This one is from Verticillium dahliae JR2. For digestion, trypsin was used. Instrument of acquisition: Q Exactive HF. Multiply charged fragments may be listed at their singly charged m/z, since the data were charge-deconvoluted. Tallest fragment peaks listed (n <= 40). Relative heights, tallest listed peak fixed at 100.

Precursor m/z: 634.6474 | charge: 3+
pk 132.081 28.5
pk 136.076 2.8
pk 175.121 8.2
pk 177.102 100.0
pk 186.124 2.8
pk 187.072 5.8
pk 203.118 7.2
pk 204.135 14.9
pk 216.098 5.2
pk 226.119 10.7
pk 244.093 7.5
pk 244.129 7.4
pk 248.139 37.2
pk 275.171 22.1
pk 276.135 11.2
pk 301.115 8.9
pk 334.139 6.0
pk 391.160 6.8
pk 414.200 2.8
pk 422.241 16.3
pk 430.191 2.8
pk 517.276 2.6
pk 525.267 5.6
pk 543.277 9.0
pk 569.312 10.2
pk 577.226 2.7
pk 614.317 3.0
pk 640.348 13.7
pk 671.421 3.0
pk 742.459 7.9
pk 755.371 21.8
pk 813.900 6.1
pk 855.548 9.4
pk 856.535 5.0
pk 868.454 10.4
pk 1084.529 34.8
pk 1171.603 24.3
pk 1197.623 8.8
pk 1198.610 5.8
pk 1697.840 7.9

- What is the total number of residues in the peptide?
  Length: 17 residues.

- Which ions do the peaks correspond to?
  204.135 y2, 275.171 y3, 422.241 y4, 569.312 y5, 640.348 y6, 755.371 y7, 868.454 y8, 1084.529 y10, 1197.623 y11, 813.900 y15++, 1697.840 y16, 276.135 b2, 391.160 b3, 577.226 b5, 186.124 y2-H2O, 177.102 a1, 248.139 a2, 187.072 internal AD, 244.129 internal DK, 334.139 internal DAF, 430.191 internal DADK

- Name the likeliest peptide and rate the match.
  [Carbamidomethyl]-FADADKISEIDAFFAGK (confidence 85%) or none of these (confidence 15%)

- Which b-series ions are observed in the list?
  b2, b3 and b5.

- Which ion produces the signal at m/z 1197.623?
  mz=1197.623; ion=y11; description=the last 11 residues (ISEIDAFFAGK), charge 1+